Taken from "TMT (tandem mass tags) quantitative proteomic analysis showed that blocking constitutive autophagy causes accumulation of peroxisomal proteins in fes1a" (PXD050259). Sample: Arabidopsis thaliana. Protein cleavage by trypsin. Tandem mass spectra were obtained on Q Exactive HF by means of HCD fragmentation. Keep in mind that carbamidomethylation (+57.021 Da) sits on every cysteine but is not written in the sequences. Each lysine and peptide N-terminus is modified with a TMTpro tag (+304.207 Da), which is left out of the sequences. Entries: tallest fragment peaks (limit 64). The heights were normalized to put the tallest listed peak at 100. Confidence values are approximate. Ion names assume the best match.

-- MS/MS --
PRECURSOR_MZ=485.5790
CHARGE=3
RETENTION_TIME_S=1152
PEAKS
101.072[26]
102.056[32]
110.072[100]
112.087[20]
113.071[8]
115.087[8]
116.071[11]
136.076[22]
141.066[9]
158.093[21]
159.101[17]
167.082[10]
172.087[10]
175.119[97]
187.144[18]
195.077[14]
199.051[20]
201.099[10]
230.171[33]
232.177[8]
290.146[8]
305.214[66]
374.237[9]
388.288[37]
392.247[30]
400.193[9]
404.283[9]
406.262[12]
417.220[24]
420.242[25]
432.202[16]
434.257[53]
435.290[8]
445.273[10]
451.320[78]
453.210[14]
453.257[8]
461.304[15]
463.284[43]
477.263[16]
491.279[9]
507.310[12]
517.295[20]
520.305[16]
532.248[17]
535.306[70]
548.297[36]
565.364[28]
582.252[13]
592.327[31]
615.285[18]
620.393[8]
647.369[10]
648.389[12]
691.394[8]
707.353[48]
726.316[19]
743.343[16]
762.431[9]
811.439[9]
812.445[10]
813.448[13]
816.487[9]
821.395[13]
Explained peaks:
- y1, 175.12
- y3, 417.22
- y4, 532.25
- b1, 434.26
- b2, 535.31
- b3, 648.39
- y1-NH3, 158.09
- y3-NH3, 400.19
- y5-CH4SO, 615.29
- y6-CH4SO, 743.34
- b2-H2O, 517.30
- a1, 406.26
- a2, 507.31
- a3, 620.39
- imm(Q), 101.07
- imm(E), 102.06
- imm(R-NH3), 112.09
- whole tag, 305.21
Match: ETIQM(+15.99)DQNR (prob. 0.99)
Formula: C52[13C]7H100N16[15N]2O22S
Bonds covered: 6 of 8
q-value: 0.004
Measured neutral mass: 1453.715 Da
Order not fixed by the main ion series: Q4-M5, Q7-N8